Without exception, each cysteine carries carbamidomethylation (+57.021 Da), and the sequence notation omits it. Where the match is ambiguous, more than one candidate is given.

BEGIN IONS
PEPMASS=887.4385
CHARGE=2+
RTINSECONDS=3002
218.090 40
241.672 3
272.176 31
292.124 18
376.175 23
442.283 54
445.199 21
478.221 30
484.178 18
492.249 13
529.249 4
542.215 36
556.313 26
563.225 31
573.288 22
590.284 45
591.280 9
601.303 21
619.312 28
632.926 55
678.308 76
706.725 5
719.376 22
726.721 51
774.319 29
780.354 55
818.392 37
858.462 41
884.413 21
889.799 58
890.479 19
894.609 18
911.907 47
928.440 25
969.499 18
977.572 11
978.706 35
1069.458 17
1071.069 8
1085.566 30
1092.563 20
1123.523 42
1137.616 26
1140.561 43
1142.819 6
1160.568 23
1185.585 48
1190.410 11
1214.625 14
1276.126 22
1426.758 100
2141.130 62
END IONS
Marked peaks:
m/z 442.283: y4
m/z 890.479: y8
m/z 292.124: b3 +SFG
m/z 590.284: b6 +LGQ
m/z 884.413: b8 +FM(+15.99)
Peptide call: SFGLGQFM(+15.99)GYDLPIGR
Confidence: fairly high
PTMs: oxidation on M8; Intensity explained: 10%; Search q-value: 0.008; Precursor neutral mass: 1772.862 Da

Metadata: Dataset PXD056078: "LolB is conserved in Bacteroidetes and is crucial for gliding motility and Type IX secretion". organism=Flavobacterium johnsoniae. Proteolysis was carried out with trypsin. What were the spectra measured on? timsTOF Pro.